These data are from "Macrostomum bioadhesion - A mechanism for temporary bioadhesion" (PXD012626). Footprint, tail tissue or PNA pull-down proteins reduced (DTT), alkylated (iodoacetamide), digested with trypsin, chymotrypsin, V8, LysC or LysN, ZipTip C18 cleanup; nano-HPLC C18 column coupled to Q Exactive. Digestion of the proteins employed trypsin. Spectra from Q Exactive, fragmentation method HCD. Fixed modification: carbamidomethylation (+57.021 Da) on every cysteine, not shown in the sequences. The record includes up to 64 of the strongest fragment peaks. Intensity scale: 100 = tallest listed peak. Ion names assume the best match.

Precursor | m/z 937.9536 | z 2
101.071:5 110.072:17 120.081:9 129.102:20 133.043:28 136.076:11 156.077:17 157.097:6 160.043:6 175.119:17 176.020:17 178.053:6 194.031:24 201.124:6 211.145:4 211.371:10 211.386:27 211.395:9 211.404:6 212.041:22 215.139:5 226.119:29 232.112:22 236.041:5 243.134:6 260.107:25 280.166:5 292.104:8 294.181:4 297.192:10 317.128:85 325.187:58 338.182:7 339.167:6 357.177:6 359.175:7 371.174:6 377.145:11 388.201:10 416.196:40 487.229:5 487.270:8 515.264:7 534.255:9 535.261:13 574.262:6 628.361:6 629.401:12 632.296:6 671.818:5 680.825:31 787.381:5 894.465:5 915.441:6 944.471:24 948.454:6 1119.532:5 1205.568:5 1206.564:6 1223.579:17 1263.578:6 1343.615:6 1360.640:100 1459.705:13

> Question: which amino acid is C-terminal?
Residue: histidine (H).

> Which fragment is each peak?
y1 +H = 156.077, y5 = 574.262, y8 +GQR = 915.441, y10 +GF = 1119.532, y11 +S = 1206.564, y12 +G = 1263.578, y12^2 = 632.296, y13 +P = 1360.640, y13^2 = 680.825, y14 +V = 1459.705, b2 +GV = 157.097, b3 +C = 317.128, b4 +V = 416.196, b5 +V = 515.264, y13-NH3 = 1343.615, y13-H2O^2 = 671.818, a2 = 129.102, a4 = 388.201, a5 = 487.270, int VC-CO = 232.112, int VC = 260.107, int VCV = 359.175, imm(Q) = 101.071, imm(H) = 110.072, imm(F) = 120.081, imm(C(cam)) = 133.043, imm(Y) = 136.076

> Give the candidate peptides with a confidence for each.
- GVCVVPGSGFGQRPGTYH - 99%